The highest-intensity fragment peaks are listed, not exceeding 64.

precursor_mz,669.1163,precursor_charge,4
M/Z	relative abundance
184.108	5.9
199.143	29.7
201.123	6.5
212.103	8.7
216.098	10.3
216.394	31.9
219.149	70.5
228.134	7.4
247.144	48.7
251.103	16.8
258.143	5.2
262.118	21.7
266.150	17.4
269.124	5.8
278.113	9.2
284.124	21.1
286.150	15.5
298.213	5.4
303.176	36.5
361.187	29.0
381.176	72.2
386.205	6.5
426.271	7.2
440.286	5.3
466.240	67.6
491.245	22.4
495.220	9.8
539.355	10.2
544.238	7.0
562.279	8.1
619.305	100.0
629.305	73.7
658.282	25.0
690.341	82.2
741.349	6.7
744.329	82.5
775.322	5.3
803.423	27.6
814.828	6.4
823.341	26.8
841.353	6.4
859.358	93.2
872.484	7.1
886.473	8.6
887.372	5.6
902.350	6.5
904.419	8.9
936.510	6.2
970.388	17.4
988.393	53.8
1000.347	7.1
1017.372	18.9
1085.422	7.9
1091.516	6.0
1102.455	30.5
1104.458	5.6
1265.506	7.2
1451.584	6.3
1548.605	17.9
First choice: VVVQLKEEKEQTVGGFVLAGASQEK
Conf.: probable
Monoisotopic mass: 2672.4385 Da
Error: -0.9 ppm
Matched intensity: 25%
Source protein: Co-chaperonin GroES (groES, Q8CWW5)
Protein's organism: Streptococcus mutans
Precursor neutral mass: 2672.436 Da
Peak identities:
491.245 y4
562.279 y5
619.305 y6
690.341 y7
803.423 y8
199.143 b2
298.213 b3
426.271 b4
539.355 b5
886.473 b16++
258.143 y2-H2O
386.205 y3-H2O
216.098 internal GAS
262.118 internal GGF
440.286 internal VVQL
Likely interfering peptide: VFNPPADYNEDDYYQR/3 at m/z 669.29, with b2 247.144, y2 303.176, b3 361.187, y3 466.240, y4 629.305, y5 744.329, y6 859.358, b8 904.419, y7 988.393, y9 1265.506

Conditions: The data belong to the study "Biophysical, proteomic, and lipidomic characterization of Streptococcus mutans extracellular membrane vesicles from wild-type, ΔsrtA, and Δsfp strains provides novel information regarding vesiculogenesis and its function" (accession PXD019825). The sample was obtained from Streptococcus mutans serotype C. The sample: material: cytoplasmic membrane; medium: Terleckyj defined medium; genotype: sfp deletion. Digestion protease: trypsin. Spectra from Q Exactive HF.